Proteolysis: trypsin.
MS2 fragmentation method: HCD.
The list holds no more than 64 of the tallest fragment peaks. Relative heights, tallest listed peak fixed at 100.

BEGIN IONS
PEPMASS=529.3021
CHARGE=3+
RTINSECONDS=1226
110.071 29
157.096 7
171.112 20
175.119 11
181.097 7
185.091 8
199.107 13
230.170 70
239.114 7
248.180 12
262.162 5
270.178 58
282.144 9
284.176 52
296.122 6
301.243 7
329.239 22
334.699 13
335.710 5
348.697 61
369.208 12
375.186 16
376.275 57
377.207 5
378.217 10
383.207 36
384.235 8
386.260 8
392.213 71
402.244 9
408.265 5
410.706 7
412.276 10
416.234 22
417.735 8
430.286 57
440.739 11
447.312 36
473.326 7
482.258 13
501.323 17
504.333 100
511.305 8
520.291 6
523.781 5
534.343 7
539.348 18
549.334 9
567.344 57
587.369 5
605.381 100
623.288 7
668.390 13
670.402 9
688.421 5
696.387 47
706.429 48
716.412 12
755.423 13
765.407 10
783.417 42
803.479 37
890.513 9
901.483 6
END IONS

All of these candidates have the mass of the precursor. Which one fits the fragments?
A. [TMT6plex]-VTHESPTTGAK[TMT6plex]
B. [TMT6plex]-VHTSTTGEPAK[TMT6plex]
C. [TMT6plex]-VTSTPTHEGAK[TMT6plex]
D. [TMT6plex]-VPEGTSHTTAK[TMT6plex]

[TMT6plex]-VTHESPTTGAK[TMT6plex], option A. Matching b and y ions: 17 for A, 7 for B, 5 for C and 3 for D.

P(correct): 0.99
Annotation:
immonium H	110.071
SP-CO internal	157.096
PT-CO internal	171.112
PT-H2O internal	181.097
SP internal	185.091
PT internal	199.107
tag ion	230.170
TH internal	239.114
b3²⁺	284.176
a1	301.243
b1	329.239
b4²⁺	348.697
y1	376.275
b5-H2O²⁺	383.207
b5²⁺	392.213
y6²⁺	402.244
b2-H2O	412.276
b2	430.286
b6²⁺	440.739
y2	447.312
b7-H2O²⁺	482.258
y3	504.333
a3	539.348
b3-H2O	549.334
b3	567.344
y4-H2O	587.369
y4	605.381
a4	668.390
y5-H2O	688.421
b4	696.387
y5	706.429
a5	755.423
b5-H2O	765.407
b5	783.417
y6	803.479
y7	890.513